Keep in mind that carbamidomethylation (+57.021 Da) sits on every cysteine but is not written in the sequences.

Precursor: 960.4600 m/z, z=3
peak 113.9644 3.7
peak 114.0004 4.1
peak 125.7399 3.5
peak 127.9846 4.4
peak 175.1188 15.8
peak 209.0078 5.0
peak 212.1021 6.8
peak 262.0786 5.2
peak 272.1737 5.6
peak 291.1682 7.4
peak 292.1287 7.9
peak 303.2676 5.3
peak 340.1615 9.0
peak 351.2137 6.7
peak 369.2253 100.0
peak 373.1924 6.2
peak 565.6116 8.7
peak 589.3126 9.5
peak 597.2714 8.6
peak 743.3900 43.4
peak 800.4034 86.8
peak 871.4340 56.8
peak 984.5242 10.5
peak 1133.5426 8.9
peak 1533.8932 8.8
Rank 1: MLQTQNAAFQPN[+0.9840]QYQMLAGPGGYPPR (0.25); or MLQTQNAAFQPNQYQ[+0.9840]MLAGPGGYPPR (0.20); or MLQTQNAAFQPNQ[+0.9840]YQMLAGPGGYPPR (0.15); or MLQTQNAAFQPNQYQMLAGPGGYPPR with an M+1 precursor (0.15)
Precursor neutral mass: 2878.358 Da
Assignments under the best match:
y1: 175.1188
int(GPG): 212.1021
y2: 272.1737
int(QY): 292.1287
y3-H2O: 351.2137
y3: 369.2253
b3: 373.1924
y5: 589.3126
y7: 743.3900
y8: 800.4034
y9: 871.4340
y10: 984.5242
b10: 1133.5426

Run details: The sample was obtained from Homo sapiens. Digestion was done with trypsin. Fragmentation: HCD.